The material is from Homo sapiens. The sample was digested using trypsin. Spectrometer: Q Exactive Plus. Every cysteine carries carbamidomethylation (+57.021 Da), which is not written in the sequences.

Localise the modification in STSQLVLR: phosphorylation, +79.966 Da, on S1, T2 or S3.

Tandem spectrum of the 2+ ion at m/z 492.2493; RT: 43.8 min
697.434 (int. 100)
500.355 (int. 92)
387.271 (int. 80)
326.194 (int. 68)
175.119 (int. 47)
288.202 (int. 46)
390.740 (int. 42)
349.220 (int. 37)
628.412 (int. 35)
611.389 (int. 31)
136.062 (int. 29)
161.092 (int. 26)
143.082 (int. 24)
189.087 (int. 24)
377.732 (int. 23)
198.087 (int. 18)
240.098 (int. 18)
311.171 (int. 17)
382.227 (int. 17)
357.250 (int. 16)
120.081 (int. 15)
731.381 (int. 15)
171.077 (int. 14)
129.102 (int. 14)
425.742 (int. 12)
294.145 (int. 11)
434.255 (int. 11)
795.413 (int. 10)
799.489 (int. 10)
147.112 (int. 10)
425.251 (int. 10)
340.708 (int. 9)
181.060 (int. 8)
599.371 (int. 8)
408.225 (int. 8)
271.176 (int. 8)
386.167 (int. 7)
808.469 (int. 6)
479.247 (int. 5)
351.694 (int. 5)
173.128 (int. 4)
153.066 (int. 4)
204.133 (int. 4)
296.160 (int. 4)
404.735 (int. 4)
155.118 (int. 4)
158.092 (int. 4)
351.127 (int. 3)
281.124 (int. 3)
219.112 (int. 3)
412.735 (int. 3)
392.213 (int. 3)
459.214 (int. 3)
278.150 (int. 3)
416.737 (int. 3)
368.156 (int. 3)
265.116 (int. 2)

The peptide is STS[Phospho]QLVLR, with the modification on S3. The fragment evidence, b2 at 189.087 and y6 at 795.413, agrees with S3 but not with T2. A modification at S3 accounts for b2 at 189.087 and y6 at 795.413, whereas one at S1 does not.

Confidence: confident
Assigned peaks:
158.092: y1-17
161.092: a2
171.077: b2-18
175.119: y1
189.087: b2
271.176: y2-17
288.202: y2
349.220: y6-98(2+)
386.167: b4-98
387.271: y3
500.355: y4
611.389: y5-17
628.412: y5
697.434: y6-98
795.413: y6